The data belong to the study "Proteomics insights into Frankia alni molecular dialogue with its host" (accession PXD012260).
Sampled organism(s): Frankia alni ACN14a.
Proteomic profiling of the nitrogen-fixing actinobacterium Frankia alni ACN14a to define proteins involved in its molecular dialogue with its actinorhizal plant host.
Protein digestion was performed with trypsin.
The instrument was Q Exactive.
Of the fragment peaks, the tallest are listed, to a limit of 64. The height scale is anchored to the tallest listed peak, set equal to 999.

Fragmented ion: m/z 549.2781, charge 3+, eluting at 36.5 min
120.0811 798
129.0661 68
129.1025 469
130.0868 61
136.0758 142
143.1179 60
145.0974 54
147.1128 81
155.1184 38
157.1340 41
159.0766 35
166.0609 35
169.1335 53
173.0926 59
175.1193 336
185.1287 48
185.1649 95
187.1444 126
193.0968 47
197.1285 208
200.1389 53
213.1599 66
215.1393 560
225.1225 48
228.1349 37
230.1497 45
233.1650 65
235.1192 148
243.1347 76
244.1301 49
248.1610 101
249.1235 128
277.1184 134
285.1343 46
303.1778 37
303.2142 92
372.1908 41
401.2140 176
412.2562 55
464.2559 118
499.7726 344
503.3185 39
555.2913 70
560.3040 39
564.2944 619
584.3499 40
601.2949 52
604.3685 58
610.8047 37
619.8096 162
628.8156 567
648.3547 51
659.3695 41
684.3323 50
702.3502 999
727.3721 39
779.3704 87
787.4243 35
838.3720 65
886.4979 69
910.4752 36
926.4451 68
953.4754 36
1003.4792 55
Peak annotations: 175.1193 y1 | 401.2140 y3 | 601.2949 y5 | 464.2559 y8^2 | 499.7726 y9^2 | 564.2944 y10^2 | 628.8156 y11^2 | 702.3502 y12^2 | 243.1347 b2 | 910.4752 y8-NH3 | 555.2913 y10-H2O^2 | 619.8096 y11-H2O^2 | 225.1225 b2-H2O | 372.1908 b3-H2O | 215.1393 a2 | 129.0661 internal-AG | 249.1235 internal-FE-CO | 277.1184 internal-FE | 120.0811 imm. F
Candidates, best first:
* EIFEEAGLRAEPER, probability 99%
PTMs: none; Calculated monoisotopic mass: 1644.8107 Da; Mass error: +1.0 ppm; Cleavages seen: 8 of 13; Taxon: Frankia alni; Measured neutral mass: 1644.812 Da